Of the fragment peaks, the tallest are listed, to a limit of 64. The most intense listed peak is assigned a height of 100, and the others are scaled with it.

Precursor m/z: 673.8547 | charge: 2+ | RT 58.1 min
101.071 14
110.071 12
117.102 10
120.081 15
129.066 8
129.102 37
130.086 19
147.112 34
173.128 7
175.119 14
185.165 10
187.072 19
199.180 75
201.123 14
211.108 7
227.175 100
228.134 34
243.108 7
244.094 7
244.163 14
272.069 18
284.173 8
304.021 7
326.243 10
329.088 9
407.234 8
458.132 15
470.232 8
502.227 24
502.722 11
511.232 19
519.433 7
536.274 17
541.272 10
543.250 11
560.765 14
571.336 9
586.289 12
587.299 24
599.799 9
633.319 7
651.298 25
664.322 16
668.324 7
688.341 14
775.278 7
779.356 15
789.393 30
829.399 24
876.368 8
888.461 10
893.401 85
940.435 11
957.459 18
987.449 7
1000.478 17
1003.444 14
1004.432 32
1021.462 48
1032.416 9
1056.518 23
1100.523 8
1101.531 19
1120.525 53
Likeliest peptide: LLVQNQDEM(ox)LK (prob. 0.50) or LLVQNQDEM(ox)IK (prob. 0.50)
Measured neutral mass: 1345.695 Da
Identified fragments (best match):
101.071 14 immonium Q
110.071 12 ?
117.102 10 ?
120.081 15 ?
129.066 8 ?
129.102 37 y1-H2O
130.086 19 y1-NH3
147.112 34 y1
173.128 7 ?
175.119 14 ?
185.165 10 ?
187.072 19 ?
199.180 75 a2
201.123 14 ?
211.108 7 ?
227.175 100 b2
228.134 34 internal VQ
243.108 7 internal QN
244.094 7 internal QD
244.163 14 ?
272.069 18 ?
284.173 8 ?
304.021 7 ?
326.243 10 b3
329.088 9 ?
407.234 8 y3
458.132 15 ?
470.232 8 internal VQNQ
502.227 24 y8-H2O++
502.722 11 y8-NH3++
511.232 19 y8++
519.433 7 ?
536.274 17 y4
541.272 10 ?
543.250 11 ?
560.765 14 y9++
571.336 9 ?
586.289 12 ?
587.299 24 y5-CH4SO
599.799 9 ?
633.319 7 ?
651.298 25 y5
664.322 16 ?
668.324 7 ?
688.341 14 ?
775.278 7 ?
779.356 15 y6
789.393 30 ?
829.399 24 y7-CH4SO
876.368 8 y7-NH3
888.461 10 ?
893.401 85 y7
940.435 11 ?
957.459 18 y8-CH4SO
987.449 7 ?
1000.478 17 ?
1003.444 14 y8-H2O
1004.432 32 y8-NH3
1021.462 48 y8
1032.416 9 ?
1056.518 23 ?
1100.523 8 ?
1101.531 19 ?
1120.525 53 y9

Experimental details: Peptides were produced with trypsin as the protease. Spectra from Q Exactive HF, fragmentation method HCD.